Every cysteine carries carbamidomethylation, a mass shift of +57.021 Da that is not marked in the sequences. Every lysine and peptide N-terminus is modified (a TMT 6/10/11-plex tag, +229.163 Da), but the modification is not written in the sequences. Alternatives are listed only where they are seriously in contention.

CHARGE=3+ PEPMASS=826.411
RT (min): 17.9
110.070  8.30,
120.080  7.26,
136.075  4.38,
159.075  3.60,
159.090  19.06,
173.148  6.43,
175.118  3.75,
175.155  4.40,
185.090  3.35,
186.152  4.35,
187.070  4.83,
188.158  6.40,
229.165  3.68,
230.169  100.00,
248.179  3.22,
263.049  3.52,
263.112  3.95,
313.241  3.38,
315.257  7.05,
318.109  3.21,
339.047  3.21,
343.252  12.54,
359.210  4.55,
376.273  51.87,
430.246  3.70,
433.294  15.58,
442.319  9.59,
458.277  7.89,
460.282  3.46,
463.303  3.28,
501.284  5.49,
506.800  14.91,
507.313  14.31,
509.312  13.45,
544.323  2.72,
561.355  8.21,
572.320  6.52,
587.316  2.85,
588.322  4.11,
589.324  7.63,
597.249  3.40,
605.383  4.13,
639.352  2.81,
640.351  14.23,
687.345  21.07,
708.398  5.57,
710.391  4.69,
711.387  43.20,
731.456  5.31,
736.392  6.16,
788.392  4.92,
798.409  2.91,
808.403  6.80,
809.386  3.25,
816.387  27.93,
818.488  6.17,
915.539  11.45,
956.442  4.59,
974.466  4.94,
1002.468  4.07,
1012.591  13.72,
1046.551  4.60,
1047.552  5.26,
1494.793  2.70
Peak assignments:
- 376.273: y1
- 433.294: y2
- 561.355: y3
- 731.456: y5
- 818.488: y6
- 915.539: y7
- 458.277: y7²⁺
- 1012.591: y8
- 506.800: y8²⁺
- 359.210: b1
- 430.246: b2
- 501.284: b3
- 572.320: b4
- 687.345: b5
- 816.387: b6
- 1002.468: b7
- 544.323: y3-NH3
- 788.392: a6
- 974.466: a7
- 159.090: imm. W
- 230.169: intact tag
Peptide candidates:
1. EAAADEWTTCTPPSGLQGK	0.99
Mods: only the fixed ones
Share of listed intensity explained: 55%
Bond coverage: 14 of 18
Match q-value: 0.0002
Observed mass: 2476.211 Da

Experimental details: Proteolysis: trypsin. Fragmentation by HCD.